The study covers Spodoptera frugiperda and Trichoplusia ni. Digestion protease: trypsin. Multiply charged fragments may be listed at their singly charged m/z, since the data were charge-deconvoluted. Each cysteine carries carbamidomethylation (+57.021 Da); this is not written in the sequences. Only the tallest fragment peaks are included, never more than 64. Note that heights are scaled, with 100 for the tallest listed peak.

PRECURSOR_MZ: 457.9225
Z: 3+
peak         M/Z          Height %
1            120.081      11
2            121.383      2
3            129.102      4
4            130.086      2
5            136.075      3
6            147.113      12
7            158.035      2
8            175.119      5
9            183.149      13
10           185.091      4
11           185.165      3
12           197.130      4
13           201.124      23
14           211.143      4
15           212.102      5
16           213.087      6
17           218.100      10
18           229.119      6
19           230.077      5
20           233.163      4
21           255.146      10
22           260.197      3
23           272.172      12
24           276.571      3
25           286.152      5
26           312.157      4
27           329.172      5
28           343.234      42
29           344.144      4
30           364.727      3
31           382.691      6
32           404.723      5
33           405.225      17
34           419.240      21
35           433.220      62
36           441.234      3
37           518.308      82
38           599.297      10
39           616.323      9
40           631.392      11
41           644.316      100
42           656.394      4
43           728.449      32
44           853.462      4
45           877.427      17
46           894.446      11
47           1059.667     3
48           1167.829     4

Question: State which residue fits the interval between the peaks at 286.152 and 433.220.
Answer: That is a gap of 147.068, so it matches phenylalanine (F) (residue mass 147.068).

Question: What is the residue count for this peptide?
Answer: Its length is 11 residues.

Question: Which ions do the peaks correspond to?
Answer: 120.081: Imm-F, 175.119: y1, 183.149: internal PL-CO, 211.143: internal PL, 212.102: internal PN, 255.146: y2-NH3, 272.172: y2, 286.152: b2, 364.727: y6++, 405.225: a3, 419.240: y3, 433.220: b3, 518.308: y4, 616.323: a5, 631.392: y5, 644.316: b5, 728.449: y6

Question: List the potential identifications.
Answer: REFPNPLVFPR [almost certain, 99%]

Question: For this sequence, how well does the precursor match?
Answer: Since the calculated m/z is 457.9226, the error works out to -0.2 ppm.

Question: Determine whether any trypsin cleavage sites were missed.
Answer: 1, C-terminal to R1.

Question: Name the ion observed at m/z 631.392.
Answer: Peak at m/z 631.392, assigned y5: the last 5 residues (LVFPR), charge 1+.